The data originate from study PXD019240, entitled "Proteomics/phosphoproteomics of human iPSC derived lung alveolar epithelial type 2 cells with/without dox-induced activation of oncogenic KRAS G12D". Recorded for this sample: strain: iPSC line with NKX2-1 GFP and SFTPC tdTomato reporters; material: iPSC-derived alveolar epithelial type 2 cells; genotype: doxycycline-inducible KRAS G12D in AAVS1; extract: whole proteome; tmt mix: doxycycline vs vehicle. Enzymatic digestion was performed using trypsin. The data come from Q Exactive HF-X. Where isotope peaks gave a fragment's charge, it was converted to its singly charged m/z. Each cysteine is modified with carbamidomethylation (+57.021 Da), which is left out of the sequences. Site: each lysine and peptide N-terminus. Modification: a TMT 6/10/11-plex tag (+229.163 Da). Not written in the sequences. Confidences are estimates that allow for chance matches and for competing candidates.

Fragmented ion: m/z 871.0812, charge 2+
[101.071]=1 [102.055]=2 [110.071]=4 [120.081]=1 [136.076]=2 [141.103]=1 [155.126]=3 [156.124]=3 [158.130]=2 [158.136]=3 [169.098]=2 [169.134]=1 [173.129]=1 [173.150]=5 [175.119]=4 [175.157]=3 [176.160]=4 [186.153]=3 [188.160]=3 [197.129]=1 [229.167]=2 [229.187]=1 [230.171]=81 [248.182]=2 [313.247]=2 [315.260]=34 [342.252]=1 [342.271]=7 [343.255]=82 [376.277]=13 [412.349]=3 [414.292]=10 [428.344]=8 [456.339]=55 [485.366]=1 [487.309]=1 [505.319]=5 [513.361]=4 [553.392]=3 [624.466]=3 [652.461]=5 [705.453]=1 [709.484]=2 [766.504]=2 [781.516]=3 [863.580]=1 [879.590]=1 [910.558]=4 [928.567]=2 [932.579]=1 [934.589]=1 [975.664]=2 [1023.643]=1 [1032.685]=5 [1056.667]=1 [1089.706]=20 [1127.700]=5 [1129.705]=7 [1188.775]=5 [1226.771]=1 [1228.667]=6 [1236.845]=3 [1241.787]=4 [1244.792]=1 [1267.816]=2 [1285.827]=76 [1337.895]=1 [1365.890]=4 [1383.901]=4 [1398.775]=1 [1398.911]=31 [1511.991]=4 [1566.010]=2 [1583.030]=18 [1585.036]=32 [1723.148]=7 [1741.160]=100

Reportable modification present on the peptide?
No.

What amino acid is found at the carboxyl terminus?
Lysine, written K.

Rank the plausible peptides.
1. ILPVGGIKEK - 0.99

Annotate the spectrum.
102.055  E immonium
169.134  internal PV-CO
197.129  internal PV
230.171  intact tag
315.260  a1+
343.255  b1+
376.277  y1+
428.344  a2+
456.339  b2+
487.309  y2-H2O+
505.319  y2+
553.392  b3+
624.466  a4+
652.461  b4+
709.484  b5+
766.504  b6+
781.516  internal PVGGIK
879.590  b7+
975.664  y4+
1032.685  y5+
1089.706  y6+
1188.775  y7+
1236.845  b8+
1267.816  y8-H2O+
1285.827  y8+
1337.895  a9+
1365.890  b9+
1398.911  y9+
1741.160  precursor+

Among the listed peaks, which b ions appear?
b1, b2, b3, b4, b5, b6, b7, b8 and b9.

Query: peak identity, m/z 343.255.
Peak m/z 343.255 -> b1+: the first residue (I), charge 1+.

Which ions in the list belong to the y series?
y1, y2, y4, y5, y6, y7, y8 and y9.

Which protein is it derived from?
Lon protease homolog, mitochondrial (LONP1, P36776), residues 889 to 898.